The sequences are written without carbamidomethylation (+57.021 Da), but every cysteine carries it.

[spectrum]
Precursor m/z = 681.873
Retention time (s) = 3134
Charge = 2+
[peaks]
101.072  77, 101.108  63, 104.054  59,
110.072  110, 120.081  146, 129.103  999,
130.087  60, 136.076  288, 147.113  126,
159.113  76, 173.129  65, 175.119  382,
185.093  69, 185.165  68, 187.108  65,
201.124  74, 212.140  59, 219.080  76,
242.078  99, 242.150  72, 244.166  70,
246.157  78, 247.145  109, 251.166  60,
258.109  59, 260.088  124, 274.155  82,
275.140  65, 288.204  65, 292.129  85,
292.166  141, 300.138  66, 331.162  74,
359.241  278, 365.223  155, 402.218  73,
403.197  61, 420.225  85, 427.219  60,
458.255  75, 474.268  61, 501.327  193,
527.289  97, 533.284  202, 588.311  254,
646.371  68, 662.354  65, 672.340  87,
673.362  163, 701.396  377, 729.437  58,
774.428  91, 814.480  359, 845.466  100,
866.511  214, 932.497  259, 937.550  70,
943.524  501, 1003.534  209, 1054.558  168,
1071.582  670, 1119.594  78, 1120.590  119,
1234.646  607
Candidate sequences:
* KYQELINDIAR [0.99]
Modified residues: none | From protein: Ras GTPase-activating-like protein IQGAP1 (IQGAP1, P46940) | Protein positions: 1477-1487 | Observed mass: 1361.731 Da
Matched peaks: 175.119 y1+; 246.157 y2+; 359.241 y3+; 474.268 y4+; 588.311 y5+; 701.396 y6+; 814.480 y7+; 943.524 y8+; 1071.582 y9+; 1234.646 y10+; 292.166 b2+; 420.225 b3+; 662.354 b5+; 1054.558 y9-NH3+; 527.289 y9-H2O++; 274.155 b2-H2O+; 275.140 b2-NH3+; 402.218 b3-H2O+; 403.197 b3-NH3+; 101.108 a1+; 673.362 p-NH3++; 258.109 int QE; 292.129 int YQ; 101.072 Imm-Q; 136.076 Imm-Y
Further peaks fit a co-eluting peptide: GSDVASAQLPNFR (2+), giving 260.088 b3+; 533.284 y4+; 646.371 y5+; 774.428 y6+; 845.466 y7+; 932.497 y8+; 1003.534 y9+

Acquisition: Taxon: Homo sapiens. Recorded for this sample: material: bladder tissue; method: LC-MS/MS, Q Exactive HF. Ion dissociation was performed by HCD.